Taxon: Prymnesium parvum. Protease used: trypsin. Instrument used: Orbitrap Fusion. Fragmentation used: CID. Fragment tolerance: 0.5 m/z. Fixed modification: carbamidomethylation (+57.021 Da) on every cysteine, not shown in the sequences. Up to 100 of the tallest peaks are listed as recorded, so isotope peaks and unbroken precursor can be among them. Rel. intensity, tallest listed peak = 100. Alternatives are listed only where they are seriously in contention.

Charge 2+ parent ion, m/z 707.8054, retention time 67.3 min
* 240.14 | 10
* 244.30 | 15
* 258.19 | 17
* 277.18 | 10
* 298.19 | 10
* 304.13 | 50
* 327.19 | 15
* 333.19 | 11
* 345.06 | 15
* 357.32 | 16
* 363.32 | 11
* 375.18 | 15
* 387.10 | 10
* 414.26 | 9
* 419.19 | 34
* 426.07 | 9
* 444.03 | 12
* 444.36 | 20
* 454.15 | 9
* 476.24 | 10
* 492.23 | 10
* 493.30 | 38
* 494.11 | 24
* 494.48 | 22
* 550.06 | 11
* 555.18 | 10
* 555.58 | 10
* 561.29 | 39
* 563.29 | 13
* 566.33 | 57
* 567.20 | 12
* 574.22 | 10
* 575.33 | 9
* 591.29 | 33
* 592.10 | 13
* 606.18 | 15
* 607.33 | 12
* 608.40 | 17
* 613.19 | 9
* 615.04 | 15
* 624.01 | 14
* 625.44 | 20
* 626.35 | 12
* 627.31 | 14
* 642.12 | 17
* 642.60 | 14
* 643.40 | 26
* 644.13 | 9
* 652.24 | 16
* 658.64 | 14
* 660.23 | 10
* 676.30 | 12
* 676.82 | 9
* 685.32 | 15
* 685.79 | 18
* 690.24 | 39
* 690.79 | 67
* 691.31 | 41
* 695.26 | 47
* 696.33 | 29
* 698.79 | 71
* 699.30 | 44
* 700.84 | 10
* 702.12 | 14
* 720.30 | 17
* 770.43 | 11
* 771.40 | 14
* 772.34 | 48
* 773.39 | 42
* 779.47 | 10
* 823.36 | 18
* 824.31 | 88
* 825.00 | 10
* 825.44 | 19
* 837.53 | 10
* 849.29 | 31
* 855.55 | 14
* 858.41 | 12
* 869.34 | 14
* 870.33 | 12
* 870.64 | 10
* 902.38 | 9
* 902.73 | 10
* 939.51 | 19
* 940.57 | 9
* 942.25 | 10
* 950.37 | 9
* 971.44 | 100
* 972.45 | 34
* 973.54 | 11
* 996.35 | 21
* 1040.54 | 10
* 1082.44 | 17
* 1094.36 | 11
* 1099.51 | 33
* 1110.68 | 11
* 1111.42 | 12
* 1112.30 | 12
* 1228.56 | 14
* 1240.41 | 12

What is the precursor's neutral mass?
1413.596 Da, the result of (m/z minus 1.00728) times 2.

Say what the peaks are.
304.13: y2 +ER | 419.19: y3 +D | 566.33: y4 +F | 695.26: y5 +E | 824.31: y6 +E | 971.44: y7 +F | 1099.51: y8 +Q | 1228.56: y9 +E | 444.36: b4 | 591.29: b5 +F | 720.30: b6 +E | 849.29: b7 +E | 996.35: b8 +F | 1111.42: b9 +D | 1240.41: b10 +E | 1082.44: y8-NH3 | 298.19: b3-H2O | 574.22: b5-NH3 | 698.79: prec-H2O^2 | 567.20: y4+i | 592.10: b5+i | 972.45: y7+i

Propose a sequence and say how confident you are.
VSEQFEEFDER (0.99)

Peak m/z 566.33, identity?
It is y4 at m/z 566.33: the last 4 residues (FDER), charge 1+.

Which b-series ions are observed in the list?
b4, b5, b6, b7, b8, b9 and b10.

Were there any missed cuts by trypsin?
No site was missed.

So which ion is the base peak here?
For m/z 971.44, the assignment is y7: the last 7 residues (FEEFDER), charge 1+.